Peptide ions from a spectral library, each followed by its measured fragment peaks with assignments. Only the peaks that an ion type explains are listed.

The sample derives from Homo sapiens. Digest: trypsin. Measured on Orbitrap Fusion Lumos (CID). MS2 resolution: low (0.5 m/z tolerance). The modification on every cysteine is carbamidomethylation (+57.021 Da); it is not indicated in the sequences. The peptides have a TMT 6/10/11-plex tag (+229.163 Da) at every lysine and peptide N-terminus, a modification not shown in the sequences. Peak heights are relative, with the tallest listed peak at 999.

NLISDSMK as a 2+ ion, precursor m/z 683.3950
344.25 222 b1
376.33 143 y1
429.40 115 a2
457.38 357 b2
507.41 66 y2
542.46 47 a3
570.44 394 b3
594.45 999 y3
657.47 91 b4
674.41 192 precursor-H2O++
709.47 102 y4
772.57 905 b5
796.51 560 y5
859.59 69 b6
909.61 391 y6
990.61 82 b7
1022.65 181 y7
ID confidence: 99%

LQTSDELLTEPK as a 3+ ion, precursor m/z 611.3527
473.40 797 y2
474.31 49 y2 isotope
508.88 130 b7++
565.43 259 b8++
602.43 70 y3
605.42 49 precursor-H2O+++
671.44 999 b10-H2O++
680.51 138 b10++
703.51 68 y4
903.55 59 b6
1016.61 85 b7
1017.62 12 b7 isotope
1129.71 27 b8
1359.81 12 b10
ID confidence: 99%